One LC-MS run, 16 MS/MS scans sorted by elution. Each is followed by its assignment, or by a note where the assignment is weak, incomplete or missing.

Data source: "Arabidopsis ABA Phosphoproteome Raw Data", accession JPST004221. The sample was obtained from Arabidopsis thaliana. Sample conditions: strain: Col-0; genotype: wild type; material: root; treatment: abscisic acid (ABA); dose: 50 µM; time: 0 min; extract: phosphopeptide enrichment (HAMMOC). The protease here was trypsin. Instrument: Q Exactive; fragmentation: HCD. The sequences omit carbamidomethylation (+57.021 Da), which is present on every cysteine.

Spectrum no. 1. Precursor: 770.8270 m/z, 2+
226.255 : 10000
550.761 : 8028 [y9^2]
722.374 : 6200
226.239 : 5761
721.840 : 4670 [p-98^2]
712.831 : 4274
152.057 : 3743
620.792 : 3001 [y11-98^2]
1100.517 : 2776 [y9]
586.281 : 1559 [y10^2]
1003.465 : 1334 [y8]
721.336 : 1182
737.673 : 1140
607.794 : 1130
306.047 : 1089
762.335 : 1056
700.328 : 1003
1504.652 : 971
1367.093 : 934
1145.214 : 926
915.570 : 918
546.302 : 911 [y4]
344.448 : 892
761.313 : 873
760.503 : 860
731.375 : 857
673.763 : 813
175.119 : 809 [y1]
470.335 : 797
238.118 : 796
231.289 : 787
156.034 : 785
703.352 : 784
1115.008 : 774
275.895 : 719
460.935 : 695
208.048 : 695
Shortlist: {"TTS[+79.9663]APPNMDDQKR": "90%"}
Molecular formula: C58H98N19O26PS
Monoisotopic mass: 1539.6389 Da
Order not shown by the fragments: T1-S3, P6-D9, D10-K12

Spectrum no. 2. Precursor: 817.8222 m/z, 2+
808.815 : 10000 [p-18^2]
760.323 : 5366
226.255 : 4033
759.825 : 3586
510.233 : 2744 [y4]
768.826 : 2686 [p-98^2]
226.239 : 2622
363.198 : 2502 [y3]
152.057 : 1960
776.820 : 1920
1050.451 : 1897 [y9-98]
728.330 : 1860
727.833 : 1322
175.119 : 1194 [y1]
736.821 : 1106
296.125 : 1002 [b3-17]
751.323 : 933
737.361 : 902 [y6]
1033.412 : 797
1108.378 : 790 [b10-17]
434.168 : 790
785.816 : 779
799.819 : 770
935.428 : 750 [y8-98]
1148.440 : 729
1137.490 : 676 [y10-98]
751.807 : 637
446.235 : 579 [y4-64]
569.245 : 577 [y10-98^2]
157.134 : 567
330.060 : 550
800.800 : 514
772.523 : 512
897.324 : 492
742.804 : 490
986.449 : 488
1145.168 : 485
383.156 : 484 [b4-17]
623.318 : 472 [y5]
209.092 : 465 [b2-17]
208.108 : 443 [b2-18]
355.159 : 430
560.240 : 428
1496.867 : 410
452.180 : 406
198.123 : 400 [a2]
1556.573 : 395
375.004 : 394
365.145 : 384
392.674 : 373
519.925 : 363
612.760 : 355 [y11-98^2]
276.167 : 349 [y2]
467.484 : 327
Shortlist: {"QPSSSDS[+79.9663]ENIM[+15.9949]STR": "99%"}
Molecular formula: C59H100N19O31PS
Monoisotopic mass: 1633.6291 Da
Order not shown by the fragments: Q1-E8

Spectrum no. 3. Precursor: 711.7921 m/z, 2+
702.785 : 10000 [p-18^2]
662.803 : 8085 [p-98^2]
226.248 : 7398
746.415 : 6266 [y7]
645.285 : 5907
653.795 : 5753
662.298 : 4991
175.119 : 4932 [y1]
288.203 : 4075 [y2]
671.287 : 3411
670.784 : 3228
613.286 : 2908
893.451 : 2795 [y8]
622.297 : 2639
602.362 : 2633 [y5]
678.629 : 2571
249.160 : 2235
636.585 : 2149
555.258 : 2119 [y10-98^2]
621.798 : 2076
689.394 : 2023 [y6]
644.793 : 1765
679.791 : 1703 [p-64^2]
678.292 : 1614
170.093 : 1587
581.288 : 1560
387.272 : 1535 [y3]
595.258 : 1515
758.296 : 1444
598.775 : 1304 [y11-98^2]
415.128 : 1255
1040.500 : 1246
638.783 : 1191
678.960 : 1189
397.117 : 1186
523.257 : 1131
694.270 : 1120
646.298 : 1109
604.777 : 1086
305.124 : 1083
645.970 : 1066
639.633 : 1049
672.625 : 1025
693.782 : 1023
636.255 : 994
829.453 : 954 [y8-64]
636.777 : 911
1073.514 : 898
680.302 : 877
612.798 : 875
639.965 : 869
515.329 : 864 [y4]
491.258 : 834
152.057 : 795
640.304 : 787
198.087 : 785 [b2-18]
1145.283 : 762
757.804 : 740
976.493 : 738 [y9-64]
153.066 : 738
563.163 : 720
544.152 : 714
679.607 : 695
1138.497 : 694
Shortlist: {"QSS[+79.9663]M[+15.9949]M[+15.9949]GSSQVIR": "85%", "QS[+79.9663]SM[+15.9949]M[+15.9949]GSSQVIR": "15%"}
The fragments leave the site open.
Molecular formula: C51H92N17O24PS2
Monoisotopic mass: 1421.5680 Da
Order not shown by the fragments: Q1-M4

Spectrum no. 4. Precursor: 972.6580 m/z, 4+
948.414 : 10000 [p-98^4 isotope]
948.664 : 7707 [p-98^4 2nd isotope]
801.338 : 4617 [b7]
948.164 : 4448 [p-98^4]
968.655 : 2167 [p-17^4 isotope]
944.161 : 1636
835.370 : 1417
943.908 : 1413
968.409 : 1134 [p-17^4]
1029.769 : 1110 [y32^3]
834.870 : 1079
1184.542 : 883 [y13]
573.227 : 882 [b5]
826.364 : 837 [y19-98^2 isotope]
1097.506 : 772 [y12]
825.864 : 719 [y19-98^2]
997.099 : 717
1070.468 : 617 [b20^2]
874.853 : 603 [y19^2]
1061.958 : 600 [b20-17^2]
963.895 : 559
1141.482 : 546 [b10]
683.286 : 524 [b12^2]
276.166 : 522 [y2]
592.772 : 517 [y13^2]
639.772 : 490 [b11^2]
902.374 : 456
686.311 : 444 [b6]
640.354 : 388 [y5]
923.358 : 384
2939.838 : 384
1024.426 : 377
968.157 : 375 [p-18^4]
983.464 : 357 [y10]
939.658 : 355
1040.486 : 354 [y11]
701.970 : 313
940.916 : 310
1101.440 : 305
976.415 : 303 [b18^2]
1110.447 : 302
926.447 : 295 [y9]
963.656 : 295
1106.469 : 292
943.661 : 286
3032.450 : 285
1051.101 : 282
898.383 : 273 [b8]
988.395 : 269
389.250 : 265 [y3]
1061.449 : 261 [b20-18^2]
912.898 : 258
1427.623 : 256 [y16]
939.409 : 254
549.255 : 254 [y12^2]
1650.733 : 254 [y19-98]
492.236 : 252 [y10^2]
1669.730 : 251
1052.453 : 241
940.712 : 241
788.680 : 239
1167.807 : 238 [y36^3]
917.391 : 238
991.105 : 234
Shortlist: {"DRDADIDPNEHSSAGKDQSTPGS[+79.9663]GGESGGGGGGDNHITR": "75%", "DRDADIDPNEHSSAGKDQST[+79.9663]PGSGGESGGGGGGDNHITR": "15%", "DRDADIDPNEHSSAGKDQS[+79.9663]TPGSGGESGGGGGGDNHITR": "5%"}
The fragments leave the site open.

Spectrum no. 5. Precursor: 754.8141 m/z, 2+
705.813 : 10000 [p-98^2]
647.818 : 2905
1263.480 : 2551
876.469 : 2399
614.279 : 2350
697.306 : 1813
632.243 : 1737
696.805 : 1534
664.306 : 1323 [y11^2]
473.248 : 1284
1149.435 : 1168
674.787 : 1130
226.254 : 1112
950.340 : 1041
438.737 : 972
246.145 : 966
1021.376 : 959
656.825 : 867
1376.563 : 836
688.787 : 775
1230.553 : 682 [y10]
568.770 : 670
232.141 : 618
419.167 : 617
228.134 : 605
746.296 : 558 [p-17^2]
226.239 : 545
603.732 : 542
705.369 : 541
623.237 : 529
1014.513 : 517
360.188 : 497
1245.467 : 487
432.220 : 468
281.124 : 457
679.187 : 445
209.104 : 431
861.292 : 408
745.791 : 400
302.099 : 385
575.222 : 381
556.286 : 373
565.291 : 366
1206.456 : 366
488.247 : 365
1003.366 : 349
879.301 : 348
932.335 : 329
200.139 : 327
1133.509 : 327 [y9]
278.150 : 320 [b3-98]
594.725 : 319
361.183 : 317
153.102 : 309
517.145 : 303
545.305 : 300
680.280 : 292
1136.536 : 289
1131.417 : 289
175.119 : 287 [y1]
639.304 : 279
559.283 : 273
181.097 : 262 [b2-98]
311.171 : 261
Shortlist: {"T[+79.9663]PPDQNNMELNR": "90%"}
Molecular formula: C57H94N19O25PS
Monoisotopic mass: 1507.6127 Da
Order not shown by the fragments: D4-N11

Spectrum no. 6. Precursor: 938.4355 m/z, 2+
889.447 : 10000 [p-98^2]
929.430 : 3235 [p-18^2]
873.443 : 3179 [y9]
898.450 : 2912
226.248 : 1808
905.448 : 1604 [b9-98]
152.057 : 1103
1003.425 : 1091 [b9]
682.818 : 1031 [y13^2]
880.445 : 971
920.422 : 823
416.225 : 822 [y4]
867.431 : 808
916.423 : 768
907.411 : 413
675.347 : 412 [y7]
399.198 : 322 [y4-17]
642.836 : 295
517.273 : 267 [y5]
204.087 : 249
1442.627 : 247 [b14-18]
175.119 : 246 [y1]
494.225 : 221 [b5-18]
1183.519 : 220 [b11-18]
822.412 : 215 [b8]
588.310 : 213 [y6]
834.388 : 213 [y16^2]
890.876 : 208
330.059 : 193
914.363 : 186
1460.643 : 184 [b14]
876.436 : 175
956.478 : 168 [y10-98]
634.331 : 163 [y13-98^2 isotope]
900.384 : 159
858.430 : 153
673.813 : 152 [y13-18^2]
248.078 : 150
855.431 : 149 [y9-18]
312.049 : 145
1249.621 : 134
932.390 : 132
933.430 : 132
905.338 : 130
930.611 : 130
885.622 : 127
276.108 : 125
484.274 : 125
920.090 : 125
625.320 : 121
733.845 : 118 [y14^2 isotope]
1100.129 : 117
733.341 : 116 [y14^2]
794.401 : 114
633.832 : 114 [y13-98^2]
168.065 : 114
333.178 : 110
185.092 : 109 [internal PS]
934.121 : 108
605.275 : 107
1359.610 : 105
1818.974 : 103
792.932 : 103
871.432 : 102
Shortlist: {"[-17.0265]-QPTTTPGRT[+79.9663]PTSATPSGR": "99%"}
Molecular formula: C74H123N24O31P
Monoisotopic mass: 1874.8524 Da
Order not shown by the fragments: Q1-P2, P6-R8, P10-T11, P15-G17

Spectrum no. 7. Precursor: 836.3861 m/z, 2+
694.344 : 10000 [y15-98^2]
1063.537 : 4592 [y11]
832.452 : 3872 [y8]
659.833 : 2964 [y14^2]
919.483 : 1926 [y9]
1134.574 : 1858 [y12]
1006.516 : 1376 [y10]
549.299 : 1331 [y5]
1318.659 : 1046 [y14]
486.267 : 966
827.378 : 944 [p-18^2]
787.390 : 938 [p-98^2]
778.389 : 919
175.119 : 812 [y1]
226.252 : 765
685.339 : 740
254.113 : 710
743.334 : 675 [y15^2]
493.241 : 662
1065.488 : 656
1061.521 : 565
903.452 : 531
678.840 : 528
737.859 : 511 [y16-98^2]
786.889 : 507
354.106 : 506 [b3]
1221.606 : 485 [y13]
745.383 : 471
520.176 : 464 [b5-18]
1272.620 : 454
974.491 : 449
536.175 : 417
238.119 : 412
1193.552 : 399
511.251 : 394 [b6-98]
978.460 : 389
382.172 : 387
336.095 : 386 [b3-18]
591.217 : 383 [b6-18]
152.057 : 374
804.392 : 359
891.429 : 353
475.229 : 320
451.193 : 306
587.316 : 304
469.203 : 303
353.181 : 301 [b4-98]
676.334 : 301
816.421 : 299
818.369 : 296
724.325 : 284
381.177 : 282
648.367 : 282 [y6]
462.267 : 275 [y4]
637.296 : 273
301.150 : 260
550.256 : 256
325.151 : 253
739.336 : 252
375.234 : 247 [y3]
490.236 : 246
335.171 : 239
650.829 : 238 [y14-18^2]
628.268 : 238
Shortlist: {"VSS[+79.9663]PSAGSSPSVSSSIR": "99%"}
Molecular formula: C64H111N20O30P
Monoisotopic mass: 1670.7513 Da
Order not shown by the fragments: V1-S2, P10-S11, S15-I16

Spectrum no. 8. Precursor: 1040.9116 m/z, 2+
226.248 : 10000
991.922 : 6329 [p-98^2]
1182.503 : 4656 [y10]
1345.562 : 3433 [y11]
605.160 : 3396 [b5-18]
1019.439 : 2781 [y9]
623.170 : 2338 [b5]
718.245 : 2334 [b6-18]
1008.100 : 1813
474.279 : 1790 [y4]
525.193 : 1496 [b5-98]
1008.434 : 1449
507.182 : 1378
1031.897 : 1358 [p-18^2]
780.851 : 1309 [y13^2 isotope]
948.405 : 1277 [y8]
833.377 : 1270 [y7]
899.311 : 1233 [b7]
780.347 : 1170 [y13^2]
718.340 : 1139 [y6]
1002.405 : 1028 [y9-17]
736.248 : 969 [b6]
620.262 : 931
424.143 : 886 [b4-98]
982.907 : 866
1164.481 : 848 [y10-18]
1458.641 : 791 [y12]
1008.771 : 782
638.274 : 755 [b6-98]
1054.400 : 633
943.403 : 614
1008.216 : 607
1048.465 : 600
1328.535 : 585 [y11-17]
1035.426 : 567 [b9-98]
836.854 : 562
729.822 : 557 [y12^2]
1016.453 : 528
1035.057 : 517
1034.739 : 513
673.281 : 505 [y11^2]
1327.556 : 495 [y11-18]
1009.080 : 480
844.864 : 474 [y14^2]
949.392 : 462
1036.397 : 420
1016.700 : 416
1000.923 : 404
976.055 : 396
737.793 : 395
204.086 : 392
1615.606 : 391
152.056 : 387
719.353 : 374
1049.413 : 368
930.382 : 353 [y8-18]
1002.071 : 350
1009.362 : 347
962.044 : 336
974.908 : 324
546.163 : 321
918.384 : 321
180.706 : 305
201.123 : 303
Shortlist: {"[-17.0265]-QNS[+79.9663]ETLYYADDEDGNRK": "99%"}
Molecular formula: C83H122N23O38P
Monoisotopic mass: 2079.8059 Da
Order not shown by the fragments: Q1-S3, E12-D13, G14-K17

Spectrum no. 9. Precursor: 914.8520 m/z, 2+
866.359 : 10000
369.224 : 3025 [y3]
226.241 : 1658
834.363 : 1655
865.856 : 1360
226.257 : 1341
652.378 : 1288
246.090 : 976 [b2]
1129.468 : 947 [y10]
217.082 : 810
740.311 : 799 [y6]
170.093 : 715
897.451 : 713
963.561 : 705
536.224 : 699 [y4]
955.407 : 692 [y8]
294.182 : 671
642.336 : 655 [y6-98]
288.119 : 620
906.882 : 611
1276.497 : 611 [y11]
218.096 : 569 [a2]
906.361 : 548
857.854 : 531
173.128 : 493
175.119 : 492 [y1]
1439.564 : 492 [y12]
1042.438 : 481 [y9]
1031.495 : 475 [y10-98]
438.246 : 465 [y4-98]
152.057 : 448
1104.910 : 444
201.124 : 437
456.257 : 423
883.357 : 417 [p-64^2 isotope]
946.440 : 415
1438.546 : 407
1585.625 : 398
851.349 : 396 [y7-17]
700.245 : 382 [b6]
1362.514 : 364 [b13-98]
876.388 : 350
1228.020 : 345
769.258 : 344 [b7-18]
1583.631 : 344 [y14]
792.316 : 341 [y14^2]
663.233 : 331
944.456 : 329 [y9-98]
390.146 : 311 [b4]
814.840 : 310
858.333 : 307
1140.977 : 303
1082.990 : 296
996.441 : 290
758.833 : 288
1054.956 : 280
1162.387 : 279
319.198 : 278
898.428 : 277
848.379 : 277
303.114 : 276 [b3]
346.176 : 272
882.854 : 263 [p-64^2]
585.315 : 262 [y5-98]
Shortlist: {"NMGSYM[+15.9949]SSSQGFS[+79.9663]PPR": "99%"}
Molecular formula: C72H110N21O29PS2
Monoisotopic mass: 1827.6957 Da
Order not shown by the fragments: N1-M2, S9-Q10, G11-F12

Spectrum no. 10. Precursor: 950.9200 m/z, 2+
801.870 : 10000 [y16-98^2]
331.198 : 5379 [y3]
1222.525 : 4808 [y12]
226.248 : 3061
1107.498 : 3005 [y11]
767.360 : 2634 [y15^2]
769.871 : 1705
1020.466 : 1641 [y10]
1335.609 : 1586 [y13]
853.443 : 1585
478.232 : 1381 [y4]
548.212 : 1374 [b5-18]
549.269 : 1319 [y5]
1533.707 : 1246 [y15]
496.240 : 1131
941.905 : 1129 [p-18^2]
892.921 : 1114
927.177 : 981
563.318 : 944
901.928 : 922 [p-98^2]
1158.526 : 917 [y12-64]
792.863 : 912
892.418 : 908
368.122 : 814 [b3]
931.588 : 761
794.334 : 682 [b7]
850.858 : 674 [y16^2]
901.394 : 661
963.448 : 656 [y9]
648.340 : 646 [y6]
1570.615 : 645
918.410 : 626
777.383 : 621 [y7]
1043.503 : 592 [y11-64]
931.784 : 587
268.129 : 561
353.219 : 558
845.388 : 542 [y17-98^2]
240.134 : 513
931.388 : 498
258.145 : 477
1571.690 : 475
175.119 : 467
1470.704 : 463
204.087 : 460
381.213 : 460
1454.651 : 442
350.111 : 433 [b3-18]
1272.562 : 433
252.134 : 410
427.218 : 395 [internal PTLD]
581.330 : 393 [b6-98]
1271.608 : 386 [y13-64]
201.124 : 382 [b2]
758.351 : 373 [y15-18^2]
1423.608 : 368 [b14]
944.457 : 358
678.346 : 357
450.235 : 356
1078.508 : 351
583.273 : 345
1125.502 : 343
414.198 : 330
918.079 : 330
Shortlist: {"ISS[+79.9663]PTLDSGADEVAM[+15.9949]PSK": "99%"}
Molecular formula: C75H126N19O34PS
Monoisotopic mass: 1899.8173 Da
Order not shown by the fragments: I1-S2, P4-T5, A10-D11, P16-K18

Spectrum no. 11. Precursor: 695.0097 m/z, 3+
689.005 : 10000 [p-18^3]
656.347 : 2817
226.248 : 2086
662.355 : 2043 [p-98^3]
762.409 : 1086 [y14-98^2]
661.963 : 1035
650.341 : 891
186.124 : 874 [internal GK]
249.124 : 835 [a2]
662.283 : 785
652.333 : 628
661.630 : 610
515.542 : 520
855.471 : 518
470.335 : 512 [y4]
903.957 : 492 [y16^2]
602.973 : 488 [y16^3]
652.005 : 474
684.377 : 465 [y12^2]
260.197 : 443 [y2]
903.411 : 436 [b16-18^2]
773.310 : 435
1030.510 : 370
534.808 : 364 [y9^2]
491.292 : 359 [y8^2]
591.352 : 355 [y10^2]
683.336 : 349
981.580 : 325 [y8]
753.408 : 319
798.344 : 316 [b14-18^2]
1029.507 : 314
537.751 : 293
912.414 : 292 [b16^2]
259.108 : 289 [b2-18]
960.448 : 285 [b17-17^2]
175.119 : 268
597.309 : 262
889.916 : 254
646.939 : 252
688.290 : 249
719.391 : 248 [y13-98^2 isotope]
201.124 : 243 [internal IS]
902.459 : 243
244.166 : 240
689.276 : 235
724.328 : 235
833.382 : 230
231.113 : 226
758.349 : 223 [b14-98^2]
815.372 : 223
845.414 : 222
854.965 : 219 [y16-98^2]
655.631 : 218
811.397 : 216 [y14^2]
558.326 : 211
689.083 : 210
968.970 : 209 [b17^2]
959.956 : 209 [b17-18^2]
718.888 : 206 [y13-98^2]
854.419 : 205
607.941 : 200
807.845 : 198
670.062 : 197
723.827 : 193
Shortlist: {"EFGKSS[+79.9663]GEISPEREPLIK": "75%", "EFGKS[+79.9663]SGEISPEREPLIK": "20%"}
The fragments leave the site open.

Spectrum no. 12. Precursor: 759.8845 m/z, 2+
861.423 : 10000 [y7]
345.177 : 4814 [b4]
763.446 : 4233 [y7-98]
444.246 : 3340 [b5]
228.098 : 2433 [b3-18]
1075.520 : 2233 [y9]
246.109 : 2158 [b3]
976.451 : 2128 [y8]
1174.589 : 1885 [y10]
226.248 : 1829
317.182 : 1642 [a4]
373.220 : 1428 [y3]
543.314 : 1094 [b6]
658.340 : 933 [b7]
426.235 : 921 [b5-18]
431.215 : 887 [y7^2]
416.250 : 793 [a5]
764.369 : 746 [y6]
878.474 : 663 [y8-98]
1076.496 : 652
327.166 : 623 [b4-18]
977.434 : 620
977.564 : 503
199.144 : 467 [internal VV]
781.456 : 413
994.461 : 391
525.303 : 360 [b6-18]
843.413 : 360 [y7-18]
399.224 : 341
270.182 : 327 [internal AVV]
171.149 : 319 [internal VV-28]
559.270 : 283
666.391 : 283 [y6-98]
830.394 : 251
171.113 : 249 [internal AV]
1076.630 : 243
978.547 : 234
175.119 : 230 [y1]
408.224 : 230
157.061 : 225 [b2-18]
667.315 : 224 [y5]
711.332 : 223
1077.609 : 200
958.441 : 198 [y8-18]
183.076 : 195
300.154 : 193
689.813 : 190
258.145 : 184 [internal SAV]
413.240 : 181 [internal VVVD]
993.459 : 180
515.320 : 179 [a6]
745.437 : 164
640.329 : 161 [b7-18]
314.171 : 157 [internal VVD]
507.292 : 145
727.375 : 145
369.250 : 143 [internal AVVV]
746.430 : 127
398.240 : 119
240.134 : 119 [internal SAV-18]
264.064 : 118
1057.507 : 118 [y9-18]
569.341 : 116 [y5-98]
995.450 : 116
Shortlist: {"SSAVVVDPPLT[+79.9663]PTR": "99%"}
Molecular formula: C63H108N17O24P
Monoisotopic mass: 1517.7491 Da
Order not shown by the fragments: S1-A3, L10-T11, P12-T13

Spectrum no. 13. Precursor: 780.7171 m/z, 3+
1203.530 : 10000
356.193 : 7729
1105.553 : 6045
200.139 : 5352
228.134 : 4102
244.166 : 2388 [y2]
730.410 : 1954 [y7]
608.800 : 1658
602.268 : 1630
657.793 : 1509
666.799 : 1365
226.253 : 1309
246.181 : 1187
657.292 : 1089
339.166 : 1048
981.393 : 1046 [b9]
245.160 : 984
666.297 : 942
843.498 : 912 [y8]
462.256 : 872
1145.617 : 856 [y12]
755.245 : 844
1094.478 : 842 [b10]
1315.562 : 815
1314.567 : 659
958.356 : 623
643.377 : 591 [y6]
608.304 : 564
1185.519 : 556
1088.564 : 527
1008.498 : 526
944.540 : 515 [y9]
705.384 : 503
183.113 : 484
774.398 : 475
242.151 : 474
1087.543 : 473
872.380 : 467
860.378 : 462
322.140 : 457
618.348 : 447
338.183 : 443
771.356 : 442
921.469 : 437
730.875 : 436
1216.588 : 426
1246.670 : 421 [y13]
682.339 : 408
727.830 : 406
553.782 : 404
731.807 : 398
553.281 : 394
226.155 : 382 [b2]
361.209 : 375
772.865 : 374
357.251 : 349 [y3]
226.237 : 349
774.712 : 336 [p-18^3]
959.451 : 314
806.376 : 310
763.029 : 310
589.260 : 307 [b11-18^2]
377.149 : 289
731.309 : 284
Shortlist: {"KPTSS[+79.9663]VDADITGGSTLSSQALPK": "35%", "KPTS[+79.9663]SVDADITGGSTLSSQALPK": "35%", "KPT[+79.9663]SSVDADITGGSTLSSQALPK": "20%"}
The fragments leave the site open.

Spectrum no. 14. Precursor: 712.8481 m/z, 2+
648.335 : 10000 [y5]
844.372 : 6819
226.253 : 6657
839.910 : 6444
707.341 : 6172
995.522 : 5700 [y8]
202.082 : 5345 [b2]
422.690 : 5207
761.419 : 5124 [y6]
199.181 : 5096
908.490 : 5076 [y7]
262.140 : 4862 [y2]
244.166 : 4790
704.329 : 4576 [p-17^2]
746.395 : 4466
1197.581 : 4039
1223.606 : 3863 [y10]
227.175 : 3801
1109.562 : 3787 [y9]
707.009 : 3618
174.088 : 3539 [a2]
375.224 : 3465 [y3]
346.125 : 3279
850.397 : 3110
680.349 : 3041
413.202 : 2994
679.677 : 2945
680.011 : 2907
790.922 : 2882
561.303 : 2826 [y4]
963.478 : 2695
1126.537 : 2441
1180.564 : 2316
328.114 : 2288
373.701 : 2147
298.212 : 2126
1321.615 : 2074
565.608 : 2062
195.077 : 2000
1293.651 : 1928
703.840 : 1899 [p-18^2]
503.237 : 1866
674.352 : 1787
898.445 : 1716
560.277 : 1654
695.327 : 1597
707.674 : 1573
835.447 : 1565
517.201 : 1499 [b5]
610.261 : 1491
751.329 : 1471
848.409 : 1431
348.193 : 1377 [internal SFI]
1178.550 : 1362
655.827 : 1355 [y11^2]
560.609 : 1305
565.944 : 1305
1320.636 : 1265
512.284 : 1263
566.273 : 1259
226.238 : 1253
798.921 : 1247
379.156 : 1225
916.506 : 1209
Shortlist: {"NSNNSFISWIDK": "99%"}
Molecular formula: C63H93N17O21
Monoisotopic mass: 1423.6732 Da
Order not shown by the fragments: D11-K12

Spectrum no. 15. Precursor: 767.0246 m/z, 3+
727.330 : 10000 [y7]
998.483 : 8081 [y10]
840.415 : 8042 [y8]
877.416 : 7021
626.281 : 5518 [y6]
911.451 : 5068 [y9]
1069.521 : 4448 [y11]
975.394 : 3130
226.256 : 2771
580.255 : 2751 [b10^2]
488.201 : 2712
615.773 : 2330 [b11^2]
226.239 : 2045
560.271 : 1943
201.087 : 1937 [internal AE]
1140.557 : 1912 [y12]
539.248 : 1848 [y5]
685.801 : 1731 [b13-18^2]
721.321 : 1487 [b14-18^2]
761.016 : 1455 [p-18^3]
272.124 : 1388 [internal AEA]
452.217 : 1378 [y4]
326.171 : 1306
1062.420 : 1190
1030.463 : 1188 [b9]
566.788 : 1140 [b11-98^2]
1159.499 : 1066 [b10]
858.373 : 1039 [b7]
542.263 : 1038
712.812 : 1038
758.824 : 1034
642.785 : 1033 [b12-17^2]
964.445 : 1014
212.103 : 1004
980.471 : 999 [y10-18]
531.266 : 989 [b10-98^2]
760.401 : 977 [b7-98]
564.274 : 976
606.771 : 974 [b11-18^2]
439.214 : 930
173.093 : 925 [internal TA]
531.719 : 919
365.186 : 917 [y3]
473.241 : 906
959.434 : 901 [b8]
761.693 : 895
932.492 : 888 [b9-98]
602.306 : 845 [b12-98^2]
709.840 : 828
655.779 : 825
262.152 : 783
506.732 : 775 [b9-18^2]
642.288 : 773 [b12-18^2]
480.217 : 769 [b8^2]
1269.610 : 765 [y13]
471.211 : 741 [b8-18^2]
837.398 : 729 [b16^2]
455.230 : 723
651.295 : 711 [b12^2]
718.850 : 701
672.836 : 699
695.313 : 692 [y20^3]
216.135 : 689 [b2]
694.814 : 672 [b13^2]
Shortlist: {"SKS[+79.9663]FTNLTAEAASALTSSSSMK": "60%", "SKSFT[+79.9663]NLTAEAASALTSSSSMK": "30%", "S[+79.9663]KSFTNLTAEAASALTSSSSMK": "10%"}
The fragments leave the site open.
Species: Arabidopsis thaliana

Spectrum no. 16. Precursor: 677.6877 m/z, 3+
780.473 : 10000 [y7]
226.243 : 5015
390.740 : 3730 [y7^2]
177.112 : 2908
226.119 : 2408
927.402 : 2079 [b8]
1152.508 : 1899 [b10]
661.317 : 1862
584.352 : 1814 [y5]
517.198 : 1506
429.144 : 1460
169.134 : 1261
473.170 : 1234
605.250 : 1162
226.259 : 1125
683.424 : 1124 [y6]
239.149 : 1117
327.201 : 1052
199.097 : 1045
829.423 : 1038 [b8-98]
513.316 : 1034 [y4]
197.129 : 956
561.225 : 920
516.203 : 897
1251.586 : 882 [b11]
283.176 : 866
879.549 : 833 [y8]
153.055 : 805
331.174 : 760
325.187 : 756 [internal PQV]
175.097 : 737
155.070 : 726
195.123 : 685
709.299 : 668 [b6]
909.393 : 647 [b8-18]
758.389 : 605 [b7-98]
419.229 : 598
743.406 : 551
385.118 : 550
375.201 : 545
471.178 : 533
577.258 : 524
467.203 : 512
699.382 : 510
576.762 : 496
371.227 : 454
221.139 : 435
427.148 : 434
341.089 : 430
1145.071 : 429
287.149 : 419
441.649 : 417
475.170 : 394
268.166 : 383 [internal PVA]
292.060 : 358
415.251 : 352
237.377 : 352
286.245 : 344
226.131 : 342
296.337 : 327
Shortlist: {"S[+79.9663]PSPFLFAPQVPVAPLQR": "75%", "SPS[+79.9663]PFLFAPQVPVAPLQR": "15%"}
The fragments leave the site open.